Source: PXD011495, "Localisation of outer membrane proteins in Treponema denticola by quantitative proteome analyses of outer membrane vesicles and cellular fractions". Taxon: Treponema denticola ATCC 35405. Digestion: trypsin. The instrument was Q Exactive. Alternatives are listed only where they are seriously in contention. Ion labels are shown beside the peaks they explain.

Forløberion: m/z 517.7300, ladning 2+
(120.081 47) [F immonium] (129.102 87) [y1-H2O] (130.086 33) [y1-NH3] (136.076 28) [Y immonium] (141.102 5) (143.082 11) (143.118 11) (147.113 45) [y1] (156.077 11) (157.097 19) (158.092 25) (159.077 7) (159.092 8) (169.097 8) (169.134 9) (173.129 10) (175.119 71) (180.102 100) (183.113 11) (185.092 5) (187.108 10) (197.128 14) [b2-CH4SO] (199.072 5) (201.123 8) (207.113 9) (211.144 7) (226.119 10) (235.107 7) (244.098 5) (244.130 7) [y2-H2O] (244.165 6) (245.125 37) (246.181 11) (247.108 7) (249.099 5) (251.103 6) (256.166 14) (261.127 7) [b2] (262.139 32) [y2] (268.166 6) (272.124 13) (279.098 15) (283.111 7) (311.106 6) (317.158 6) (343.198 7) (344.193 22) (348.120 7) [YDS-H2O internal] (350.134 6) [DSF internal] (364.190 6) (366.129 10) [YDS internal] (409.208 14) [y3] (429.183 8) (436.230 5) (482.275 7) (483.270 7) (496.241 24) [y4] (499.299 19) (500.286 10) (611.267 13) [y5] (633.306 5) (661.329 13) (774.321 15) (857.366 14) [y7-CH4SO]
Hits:
1. IM(+15.99)YDSFDK, very strong, 99%
Modifications: oxidation on M2
Chemical formula: C46H67N9O16S
Calculated monoisotopic mass: 1033.4426 Da
Share of listed intensity explained: 38%
Backbone bonds with an ion: 6 of 7
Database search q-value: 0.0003
Taxon: Treponema denticola
Measured neutral mass: 1033.445 Da
Stretches of unproven order: I1-M2